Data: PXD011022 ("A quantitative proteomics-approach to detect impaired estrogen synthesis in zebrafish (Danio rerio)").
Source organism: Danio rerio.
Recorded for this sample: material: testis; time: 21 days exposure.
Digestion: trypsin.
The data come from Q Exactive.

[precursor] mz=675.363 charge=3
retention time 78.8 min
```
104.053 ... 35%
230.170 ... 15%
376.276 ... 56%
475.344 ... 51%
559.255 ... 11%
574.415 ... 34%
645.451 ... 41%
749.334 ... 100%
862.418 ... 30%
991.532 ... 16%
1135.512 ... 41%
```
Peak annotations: 104.053 = imm M, 230.170 = tag ion, 376.276 = y1, 475.344 = y2, 574.415 = y3, 645.451 = y4, 749.334 = b5, 862.418 = b6, 1135.512 = b9
Ranking: {"(tmt)-EMSGDLESGMLAVVK(tmt)": "confident"}
Modifications: a TMT 6/10/11-plex tag on the N-terminus and a TMT 6/10/11-plex tag on K15; Chemical formula: C81[13C]8H152N18[15N]2O28S2; Monoisotopic mass: 2023.0735 Da; Share of listed intensity explained: 94%; Cleavages seen: 7 of 14; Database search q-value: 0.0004; Protein's organism: Danio rerio; Observed mass: 2023.067 Da; Residues the ladder does not order: E1-D5, E7-G9, M10-L11